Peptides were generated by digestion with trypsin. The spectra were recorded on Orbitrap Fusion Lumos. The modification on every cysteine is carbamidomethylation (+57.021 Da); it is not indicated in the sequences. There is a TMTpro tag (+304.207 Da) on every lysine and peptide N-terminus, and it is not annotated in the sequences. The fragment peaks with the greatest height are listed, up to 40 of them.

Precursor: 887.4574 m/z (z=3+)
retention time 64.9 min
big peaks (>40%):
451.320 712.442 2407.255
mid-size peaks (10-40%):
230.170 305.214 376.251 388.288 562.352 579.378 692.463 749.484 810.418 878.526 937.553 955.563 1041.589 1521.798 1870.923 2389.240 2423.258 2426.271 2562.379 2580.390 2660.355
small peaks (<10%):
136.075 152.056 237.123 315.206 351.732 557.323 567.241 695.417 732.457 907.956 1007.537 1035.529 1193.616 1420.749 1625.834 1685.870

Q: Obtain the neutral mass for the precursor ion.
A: 2659.350 Da, i.e. (m/z − 1.00728) × 3.

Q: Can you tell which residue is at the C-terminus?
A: Lysine, symbol K.

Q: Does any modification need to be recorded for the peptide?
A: Affirmative: phosphorylation on T4.

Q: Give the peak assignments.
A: 451.320: y1, 579.378: y2, 692.463: y3, 749.484: y4, 878.526: y5, 1041.589: y6, 1625.834: y12, 376.251: b1, 315.206: b3^2, 810.418: b4, 1035.529: b6, 562.352: y2-17, 732.457: y4-17, 712.442: b4-98, 937.553: b6-98, 1420.749: b11-98, 1521.798: b12-98, 1870.923: b15-98, 1007.537: a6, 2660.355: prec, 136.075: imm. Y, 305.214: tag ion

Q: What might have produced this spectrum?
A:
* APRT(ph)PQPEEGATYEGIQK - 0.99

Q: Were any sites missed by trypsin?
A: Total missed: 1 (after R3).

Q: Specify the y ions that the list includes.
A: y1, y2, y3, y4, y5, y6 and y12.